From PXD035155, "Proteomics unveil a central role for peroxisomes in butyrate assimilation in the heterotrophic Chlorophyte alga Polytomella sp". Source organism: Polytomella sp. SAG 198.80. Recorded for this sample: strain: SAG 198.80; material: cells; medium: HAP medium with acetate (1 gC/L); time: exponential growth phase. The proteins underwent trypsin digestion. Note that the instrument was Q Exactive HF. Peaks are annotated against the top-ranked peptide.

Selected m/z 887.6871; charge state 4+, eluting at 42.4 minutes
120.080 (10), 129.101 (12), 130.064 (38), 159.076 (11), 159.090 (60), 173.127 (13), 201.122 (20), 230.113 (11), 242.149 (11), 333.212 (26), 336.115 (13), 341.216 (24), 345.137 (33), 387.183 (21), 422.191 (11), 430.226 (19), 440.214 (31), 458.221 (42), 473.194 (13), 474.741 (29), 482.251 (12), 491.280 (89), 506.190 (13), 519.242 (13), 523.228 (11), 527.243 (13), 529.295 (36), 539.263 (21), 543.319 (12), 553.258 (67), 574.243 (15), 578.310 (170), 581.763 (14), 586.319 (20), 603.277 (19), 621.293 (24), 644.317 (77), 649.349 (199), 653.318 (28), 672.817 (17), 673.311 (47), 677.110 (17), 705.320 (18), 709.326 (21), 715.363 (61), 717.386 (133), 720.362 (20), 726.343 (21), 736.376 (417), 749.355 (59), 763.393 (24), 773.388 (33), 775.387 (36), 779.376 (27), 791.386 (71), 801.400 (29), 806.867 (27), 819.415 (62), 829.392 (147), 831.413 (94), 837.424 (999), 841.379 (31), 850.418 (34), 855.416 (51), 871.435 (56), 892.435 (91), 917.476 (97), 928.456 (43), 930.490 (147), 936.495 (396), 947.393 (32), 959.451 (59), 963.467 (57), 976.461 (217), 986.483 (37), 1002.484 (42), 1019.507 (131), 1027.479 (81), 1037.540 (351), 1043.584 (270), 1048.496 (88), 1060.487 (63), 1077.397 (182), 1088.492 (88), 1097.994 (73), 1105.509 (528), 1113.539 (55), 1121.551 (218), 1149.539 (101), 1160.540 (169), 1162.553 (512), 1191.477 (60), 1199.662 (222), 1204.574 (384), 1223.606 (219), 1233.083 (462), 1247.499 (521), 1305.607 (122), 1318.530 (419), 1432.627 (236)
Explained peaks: 333.212 = y(3) +SVK, 491.280 = y(5) +GT, 578.310 = y(6) +S, 649.349 = y(7) +A, 736.376 = y(8) +S, 837.424 = y(9) +T, 936.495 = y(10) +V, 1037.540 = y(11) +T, 1223.606 = y(12) +W, 159.076 = b(2) +TG, 230.113 = b(3) +A, 345.137 = b(4) +D, 458.221 = b(5) +L, 586.319 = b(6) +K, 715.363 = b(7) +E, 829.392 = b(8) +N, 976.461 = b(9) +F, 1105.509 = b(10) +E, 553.258 = b(10)^2, 1204.574 = b(11) +V, 1305.607 = b(12) +T, 653.318 = b(12)^2, 1027.479 = b(19)^2, 129.101 = y(1)-H2O, 819.415 = y(9)-H2O, 1113.539 = y(22)-NH3^2, 440.214 = b(5)-H2O, 959.451 = b(9)-NH3, 1088.492 = b(10)-NH3, 644.317 = b(12)-H2O^2, 672.817 = b(13)-H2O^2, 673.311 = b(13)-NH3^2, 1097.994 = b(21)-NH3^2, 430.226 = a(5), 801.400 = a(8), 173.127 = int VT-CO, 201.122 = int VT, 387.183 = int EVTG, 120.080 = Imm-F, 159.090 = Imm-W
Assignment: TGADLKENFEVTGATFDKETGLWTVTSASGTSVK (confidence 99%)
Elemental formula: C155H243N39O56
Share of listed intensity explained: 50%